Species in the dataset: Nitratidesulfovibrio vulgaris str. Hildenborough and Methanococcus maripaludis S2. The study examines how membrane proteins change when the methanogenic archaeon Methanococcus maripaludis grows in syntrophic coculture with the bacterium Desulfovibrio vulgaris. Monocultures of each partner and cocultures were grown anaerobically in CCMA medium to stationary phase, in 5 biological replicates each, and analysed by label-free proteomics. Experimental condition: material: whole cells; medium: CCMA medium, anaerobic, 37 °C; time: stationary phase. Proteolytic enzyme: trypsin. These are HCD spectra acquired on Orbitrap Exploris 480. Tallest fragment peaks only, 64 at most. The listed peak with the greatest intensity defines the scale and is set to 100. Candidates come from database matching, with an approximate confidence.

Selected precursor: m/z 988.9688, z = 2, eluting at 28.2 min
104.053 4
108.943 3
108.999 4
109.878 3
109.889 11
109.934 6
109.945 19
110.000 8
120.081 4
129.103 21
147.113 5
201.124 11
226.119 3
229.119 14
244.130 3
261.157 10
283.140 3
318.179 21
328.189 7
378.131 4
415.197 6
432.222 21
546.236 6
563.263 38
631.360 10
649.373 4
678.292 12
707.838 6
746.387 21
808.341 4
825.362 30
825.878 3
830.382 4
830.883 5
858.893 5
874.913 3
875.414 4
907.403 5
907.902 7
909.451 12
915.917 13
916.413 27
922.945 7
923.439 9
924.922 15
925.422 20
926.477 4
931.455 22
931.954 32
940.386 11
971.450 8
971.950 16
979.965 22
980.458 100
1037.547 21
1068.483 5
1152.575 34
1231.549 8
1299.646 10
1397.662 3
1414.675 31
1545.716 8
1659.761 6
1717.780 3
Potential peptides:
  DLVFRDYKDFDMNGNK (confident, 99%)
Theoretical neutral mass: 1975.9098 Da; Error: +6.7 ppm; Bonds covered: 14 of 15; Residues whose order the peaks leave open: F4-R5
Fragment annotation:
104.05,imm. M
120.08,imm. F
129.10,y1-H2O
147.11,y1
201.12,a2
229.12,b2
244.13,y2-NH3
261.16,y2
318.18,y3
328.19,b3
378.13,int DFD
415.20,y4-NH3
432.22,y4
546.24,y5-NH3
563.26,y5
631.36,b5
678.29,y6
707.84,b11++
746.39,b6
808.34,y7-NH3
825.36,y7
830.38,b13++
830.88,b13++ isotope
858.89,b14++
874.91,y14++
875.41,y14++ isotope
907.40,b15-NH3++
907.90,b15-NH3++ isotope
909.45,b7
915.92,b15++
916.41,b15++ isotope
922.95,y15-NH3++
923.44,y15-NH3++ isotope
931.46,y15++
931.95,y15++ isotope
940.39,y8
979.97,precursor-H2O++
980.46,precursor-NH3++
1037.55,b8
1068.48,y9
1152.58,b9
1231.55,y10
1299.65,b10
1414.68,b11
1545.72,b12
1659.76,b13